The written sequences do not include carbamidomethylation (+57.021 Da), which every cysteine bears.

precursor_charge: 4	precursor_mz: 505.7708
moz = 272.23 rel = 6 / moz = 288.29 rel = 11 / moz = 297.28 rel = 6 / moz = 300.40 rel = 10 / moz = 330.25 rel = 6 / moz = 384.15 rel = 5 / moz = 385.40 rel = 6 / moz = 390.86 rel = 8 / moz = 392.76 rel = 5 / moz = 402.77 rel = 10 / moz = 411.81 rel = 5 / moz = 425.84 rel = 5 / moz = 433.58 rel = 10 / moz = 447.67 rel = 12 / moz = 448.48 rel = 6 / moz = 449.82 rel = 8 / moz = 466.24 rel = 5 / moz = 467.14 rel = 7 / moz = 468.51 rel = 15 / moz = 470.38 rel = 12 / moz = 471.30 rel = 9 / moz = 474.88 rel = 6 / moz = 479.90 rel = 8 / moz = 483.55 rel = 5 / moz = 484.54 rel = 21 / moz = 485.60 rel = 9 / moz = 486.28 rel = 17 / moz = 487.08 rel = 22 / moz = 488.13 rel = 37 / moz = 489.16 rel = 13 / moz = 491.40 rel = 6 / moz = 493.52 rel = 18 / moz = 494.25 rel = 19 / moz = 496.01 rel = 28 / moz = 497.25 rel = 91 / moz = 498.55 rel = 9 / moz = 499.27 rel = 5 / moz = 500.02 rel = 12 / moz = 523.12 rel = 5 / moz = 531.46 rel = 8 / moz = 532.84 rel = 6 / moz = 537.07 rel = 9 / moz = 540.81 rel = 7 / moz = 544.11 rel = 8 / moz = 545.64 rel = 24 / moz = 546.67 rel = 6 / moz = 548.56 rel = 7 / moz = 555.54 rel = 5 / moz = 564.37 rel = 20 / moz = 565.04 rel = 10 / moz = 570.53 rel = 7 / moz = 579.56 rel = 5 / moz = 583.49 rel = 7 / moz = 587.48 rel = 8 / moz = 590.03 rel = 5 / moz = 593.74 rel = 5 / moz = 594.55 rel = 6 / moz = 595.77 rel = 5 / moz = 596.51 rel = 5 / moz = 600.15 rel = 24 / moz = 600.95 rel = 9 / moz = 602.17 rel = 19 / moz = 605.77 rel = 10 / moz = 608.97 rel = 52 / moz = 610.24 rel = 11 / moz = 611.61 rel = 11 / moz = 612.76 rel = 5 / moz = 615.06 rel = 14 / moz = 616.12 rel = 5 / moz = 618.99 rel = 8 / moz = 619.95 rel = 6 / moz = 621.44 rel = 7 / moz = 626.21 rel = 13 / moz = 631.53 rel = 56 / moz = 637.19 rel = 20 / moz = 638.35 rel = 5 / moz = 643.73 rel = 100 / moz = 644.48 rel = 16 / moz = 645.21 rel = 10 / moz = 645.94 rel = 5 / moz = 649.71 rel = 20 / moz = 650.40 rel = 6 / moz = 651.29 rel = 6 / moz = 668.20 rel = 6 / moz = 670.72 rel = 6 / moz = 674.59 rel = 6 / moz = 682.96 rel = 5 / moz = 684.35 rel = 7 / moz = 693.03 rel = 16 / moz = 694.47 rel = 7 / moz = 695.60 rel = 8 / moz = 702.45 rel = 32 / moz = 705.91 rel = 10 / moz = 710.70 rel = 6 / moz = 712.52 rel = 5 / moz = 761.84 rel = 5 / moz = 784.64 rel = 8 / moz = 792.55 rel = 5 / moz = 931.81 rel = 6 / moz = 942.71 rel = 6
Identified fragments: 564.37 is y10^2, 649.71 is y12^2 +GL, 705.91 is y13^2 +L, 631.53 is y18^3, 610.24 is b6, 390.86 is b8^2 +LG, 496.01 is b10^2 +LP, 545.64 is b11^2 +V
Candidate peptides:
* KGGTEHLGLPVFNSVHEAK (very high, 99%)
Error: +0.2 ppm
Cleavages seen: 7 of 18
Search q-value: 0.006
Precursor neutral mass: 2019.054 Da

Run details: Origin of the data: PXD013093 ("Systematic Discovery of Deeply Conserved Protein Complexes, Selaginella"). Material from Selaginella moellendorffii was analysed. Experimental condition: run type: fraction series; material: green tissue; extract: native protein extract, size exclusion chromatography; fraction: SEC fraction 33. The protein sample was treated with trypsin for digestion. The mass spectrometer was Orbitrap Fusion Lumos. MS2 resolution: low (0.5 m/z tolerance).